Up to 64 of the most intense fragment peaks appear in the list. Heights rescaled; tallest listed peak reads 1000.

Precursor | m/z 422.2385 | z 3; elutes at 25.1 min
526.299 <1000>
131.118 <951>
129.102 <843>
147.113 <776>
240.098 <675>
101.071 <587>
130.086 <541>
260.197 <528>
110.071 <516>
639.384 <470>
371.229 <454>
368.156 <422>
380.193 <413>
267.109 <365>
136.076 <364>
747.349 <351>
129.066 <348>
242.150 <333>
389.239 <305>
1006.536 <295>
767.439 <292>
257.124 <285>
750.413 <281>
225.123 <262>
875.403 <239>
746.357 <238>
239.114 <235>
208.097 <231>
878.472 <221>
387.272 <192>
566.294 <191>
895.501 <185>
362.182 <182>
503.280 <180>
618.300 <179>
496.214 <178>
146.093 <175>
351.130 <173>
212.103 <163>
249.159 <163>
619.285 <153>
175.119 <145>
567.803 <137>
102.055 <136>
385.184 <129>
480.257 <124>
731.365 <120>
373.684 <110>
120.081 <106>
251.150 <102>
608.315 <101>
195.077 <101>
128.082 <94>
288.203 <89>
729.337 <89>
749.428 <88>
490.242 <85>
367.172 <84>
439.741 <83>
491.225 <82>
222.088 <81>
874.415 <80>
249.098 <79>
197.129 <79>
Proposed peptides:
  LQQQQLHELK, very strong
PTMs: none
Molecular formula: C55H93N17O17
Theoretical neutral mass: 1263.6935 Da
Share of listed intensity explained: 61%
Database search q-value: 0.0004
Source protein: ATP synthase F1 subunit epsilon (G4VN13)
Neutral mass: 1263.694 Da
Residues whose order the peaks leave open: L1-Q2
Assignments: 526.30 (y4), 129.10 (y1-H2O), 147.11 (y1), 101.07 (immonium Q), 130.09 (y1-NH3), 260.20 (y2), 110.07 (immonium H), 639.38 (y5), 371.23 (y3-H2O), 380.19 (internal-LHE), 267.11 (internal-HE), 242.15 (b2), 389.24 (y3), 1006.54 (y8-NH3), 767.44 (y6), 257.12 (internal-QQ), 750.41 (y6-NH3), 225.12 (b2-NH3), 239.11 (internal-HE-CO), 878.47 (y7-NH3), 895.50 (y7), 362.18 (internal-LHE-H2O), 503.28 (y8-H2O²⁺), 567.80 (y9-NH3²⁺), 102.06 (immonium E), 385.18 (internal-QQQ), 480.26 (b4-H2O), 251.15 (internal-LH), 608.32 (b5-H2O), 749.43 (y6-H2O), 439.74 (y7-NH3²⁺), 249.10 (internal-HE-H2O)

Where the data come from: The sample was taken from Schistosoma mansoni. Experimental condition: material: esophageal fragment; time: adult, 45 days after mouse infection. Peptides were produced with trypsin as the protease.